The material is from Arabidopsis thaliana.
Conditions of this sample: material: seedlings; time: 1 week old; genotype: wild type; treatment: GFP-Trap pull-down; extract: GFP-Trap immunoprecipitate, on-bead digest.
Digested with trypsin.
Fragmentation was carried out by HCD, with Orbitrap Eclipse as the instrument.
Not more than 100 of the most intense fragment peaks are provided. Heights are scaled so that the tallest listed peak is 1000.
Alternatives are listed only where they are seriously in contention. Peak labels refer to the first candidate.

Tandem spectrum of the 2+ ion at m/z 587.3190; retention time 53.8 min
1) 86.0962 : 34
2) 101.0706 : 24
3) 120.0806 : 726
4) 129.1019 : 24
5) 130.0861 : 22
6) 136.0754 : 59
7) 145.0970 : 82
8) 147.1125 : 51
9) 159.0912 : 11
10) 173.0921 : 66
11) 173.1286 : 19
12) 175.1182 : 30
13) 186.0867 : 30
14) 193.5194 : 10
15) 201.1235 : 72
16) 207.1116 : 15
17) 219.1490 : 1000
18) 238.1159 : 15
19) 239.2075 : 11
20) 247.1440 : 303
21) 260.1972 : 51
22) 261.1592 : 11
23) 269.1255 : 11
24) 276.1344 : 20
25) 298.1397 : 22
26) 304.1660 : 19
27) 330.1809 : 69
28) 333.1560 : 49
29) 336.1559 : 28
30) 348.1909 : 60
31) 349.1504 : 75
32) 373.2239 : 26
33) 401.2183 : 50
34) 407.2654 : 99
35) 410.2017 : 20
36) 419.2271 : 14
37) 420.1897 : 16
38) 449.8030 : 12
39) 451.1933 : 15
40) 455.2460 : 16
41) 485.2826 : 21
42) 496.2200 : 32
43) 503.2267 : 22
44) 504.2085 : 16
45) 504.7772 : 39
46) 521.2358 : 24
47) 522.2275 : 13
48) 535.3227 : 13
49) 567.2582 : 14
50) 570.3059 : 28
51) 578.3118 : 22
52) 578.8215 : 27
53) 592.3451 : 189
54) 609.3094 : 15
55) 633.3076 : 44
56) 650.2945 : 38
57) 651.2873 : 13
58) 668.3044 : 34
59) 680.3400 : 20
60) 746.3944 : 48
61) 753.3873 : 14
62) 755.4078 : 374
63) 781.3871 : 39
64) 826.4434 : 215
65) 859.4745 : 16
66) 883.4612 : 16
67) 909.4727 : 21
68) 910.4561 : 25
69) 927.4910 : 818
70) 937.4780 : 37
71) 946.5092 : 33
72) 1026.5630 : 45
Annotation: 147.1125 [y1], 260.1972 [y2], 407.2654 [y3], 535.3227 [y4], 592.3451 [y5], 755.4078 [y6], 826.4434 [y7], 927.4910 [y8], 1026.5630 [y9], 247.1440 [b2], 348.1909 [b3], 419.2271 [b4], 129.1019 [y1-H2O], 130.0861 [y1-NH3], 455.2460 [y8-H2O++], 504.7772 [y9-H2O++], 330.1809 [b3-H2O], 401.2183 [b4-H2O], 219.1490 [a2], 578.3118 [precursor-H2O++], 145.0970 [int TA-CO], 173.0921 [int TA], 173.1286 [int VT-CO], 186.0867 [int GQ], 201.1235 [int VT], 261.1592 [int FL], 276.1344 [int QF], 333.1560 [int GQF], 336.1559 [int TAY], 349.1504 [int YGQ], 420.1897 [int AYGQ], 496.2200 [int YGQF], 86.0962 [L/I immonium], 101.0706 [Q immonium], 120.0806 [F immonium], 136.0754 [Y immonium]
Best hit: FVTAYGQFLK
Estimated probability: 99%
Runners-up: nothing close
PTMs: none | Theoretical neutral mass: 1172.6230 Da | Bonds covered: 9 of 9 | Residues whose order the peaks leave open: none